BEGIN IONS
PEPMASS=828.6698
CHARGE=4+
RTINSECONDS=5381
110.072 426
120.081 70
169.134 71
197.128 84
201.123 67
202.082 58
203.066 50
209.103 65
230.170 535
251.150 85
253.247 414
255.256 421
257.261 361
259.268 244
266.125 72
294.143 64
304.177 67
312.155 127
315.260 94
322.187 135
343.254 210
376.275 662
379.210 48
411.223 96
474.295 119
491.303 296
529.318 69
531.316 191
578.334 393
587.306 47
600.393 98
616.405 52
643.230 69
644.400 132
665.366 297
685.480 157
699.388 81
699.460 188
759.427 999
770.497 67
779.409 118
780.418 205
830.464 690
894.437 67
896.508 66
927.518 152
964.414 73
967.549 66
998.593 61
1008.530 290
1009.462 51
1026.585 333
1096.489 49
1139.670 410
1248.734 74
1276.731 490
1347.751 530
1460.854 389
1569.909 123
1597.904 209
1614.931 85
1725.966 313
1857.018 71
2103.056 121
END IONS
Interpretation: (+229.16)-LMGLDAPVLHALHQMMDLSDDNSSDK(+229.16), near certain, 99%
Bond coverage: 23 of 25
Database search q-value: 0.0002
Order not fixed by the main ion series: A11-L12, M16-D17
Explained peaks: y1 +K(+229.16) 376.28, y2 +D 491.30, y3 +S 578.33, y4 +S 665.37, y5 +N 779.41, y6 +D 894.44, y7 +D 1009.46, y8 +S 1096.49, b1 +(+229.16)-L 343.25, b2 +M 474.30, b3 +G 531.32, b4 +L 644.40, b5 +D 759.43, b6 +A 830.46, b7 +P 927.52, b8 +V 1026.59, b9 +L 1139.67, b10 +H 1276.73, b12 +AL 1460.85, b13 +H 1597.90, b14 +Q 1725.97, b15 +M 1857.02, b17 +MD 2103.06, a1 315.26, a4 616.41, a8 998.59, a10 1248.73, a13 1569.91, int PV-CO 169.13, int PV 197.13, int LS 201.12, int NS 202.08, int SD 203.07, int HA 209.10, int LH 251.15, int HQ 266.13, int LHA 322.19, int LHQ 379.21, imm. H 110.07, intact tag 230.17

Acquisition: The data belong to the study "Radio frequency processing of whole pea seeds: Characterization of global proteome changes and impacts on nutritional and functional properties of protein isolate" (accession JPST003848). Sampled organism(s): Lathyrus oleraceus subsp. oleraceus. Recorded for this sample: material: seed protein isolate. Digestion was done with trypsin. The spectra were recorded on Q Exactive.